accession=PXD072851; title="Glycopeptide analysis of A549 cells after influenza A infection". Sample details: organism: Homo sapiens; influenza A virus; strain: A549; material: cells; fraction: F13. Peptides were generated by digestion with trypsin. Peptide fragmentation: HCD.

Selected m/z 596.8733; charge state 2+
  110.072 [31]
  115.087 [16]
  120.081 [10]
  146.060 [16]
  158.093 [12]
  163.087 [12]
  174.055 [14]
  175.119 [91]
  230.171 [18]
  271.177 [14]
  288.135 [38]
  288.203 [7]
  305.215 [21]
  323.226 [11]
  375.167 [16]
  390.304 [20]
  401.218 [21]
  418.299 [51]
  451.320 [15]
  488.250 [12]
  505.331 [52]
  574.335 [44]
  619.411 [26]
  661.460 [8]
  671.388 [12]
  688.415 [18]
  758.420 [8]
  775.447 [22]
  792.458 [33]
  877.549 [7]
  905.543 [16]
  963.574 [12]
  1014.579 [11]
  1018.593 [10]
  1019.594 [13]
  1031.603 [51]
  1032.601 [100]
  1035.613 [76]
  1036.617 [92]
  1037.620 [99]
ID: (tmtpro)-ISPW(kyn)LLR
Estimated confidence: fairly high, 90%
Molecular formula: C50[13C]7H94N12[15N]2O13; Monoisotopic mass: 1191.7300 Da; Mass error: +1.7 ppm; Share of listed intensity explained: 41%; Backbone bonds with an ion: 5 of 6; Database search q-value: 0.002; Protein match: DNA-directed RNA polymerase II subunit RPB1 (POLR2A, P24928); Location: 1207-1213; Species: Homo sapiens; Neutral mass: 1191.732 Da
Peak labels:
ion	m/z
y1	175.12
b2	505.33
b1	418.30
y4-NH3	574.34
b4	792.46
y6	775.45
internal PW(kyn)L	401.22
whole tag	305.22
a1	390.30
y5	688.42
b5	905.54
internal SPW(kyn)	375.17
y2-NH3	271.18
y5-NH3	671.39
y1-NH3	158.09
internal SPW(kyn)L	488.25
y6-NH3	758.42
a5	877.55
y2	288.20